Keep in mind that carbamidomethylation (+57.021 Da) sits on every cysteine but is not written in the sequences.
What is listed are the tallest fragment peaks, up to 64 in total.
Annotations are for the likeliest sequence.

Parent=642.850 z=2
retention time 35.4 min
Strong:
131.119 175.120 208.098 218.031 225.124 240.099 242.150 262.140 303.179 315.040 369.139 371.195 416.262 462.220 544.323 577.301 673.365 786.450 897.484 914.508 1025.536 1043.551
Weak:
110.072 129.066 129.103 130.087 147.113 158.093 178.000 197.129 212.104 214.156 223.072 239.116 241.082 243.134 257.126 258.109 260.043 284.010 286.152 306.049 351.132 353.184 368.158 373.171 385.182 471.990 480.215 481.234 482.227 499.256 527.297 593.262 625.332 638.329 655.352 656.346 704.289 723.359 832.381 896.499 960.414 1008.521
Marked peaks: y1 at 175.12 | y2 at 303.18 | y3 at 416.26 | y4 at 544.32 | y5 at 673.37 | y6 at 786.45 | y7 at 914.51 | y8 at 1043.55 | b2 at 242.15 | b3 at 371.20 | b4 at 499.26 | y1-NH3 at 158.09 | y2-NH3 at 286.15 | y4-NH3 at 527.30 | y5-H2O at 655.35 | y7-H2O at 896.50 | y7-NH3 at 897.48 | y8-H2O at 1025.54 | y9-H2O++ at 577.30 | b2-NH3 at 225.12 | b3-H2O at 353.18 | b4-NH3 at 482.23 | a2 at 214.16 | int. QE-H2O at 240.10 | int. LE at 243.13 | int. QE at 258.11
Interpretation: LQEQLEQLQR (very high)
Theoretical neutral mass: 1283.6834 Da
Protein match: NF-kappa-B essential modulator (IKBKG, Q9Y6K9)
Residues: 329-338
Precursor neutral mass: 1283.685 Da
Residues whose order the peaks leave open: L1-Q2

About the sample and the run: The sample was taken from Homo sapiens. Fragmentation = HCD.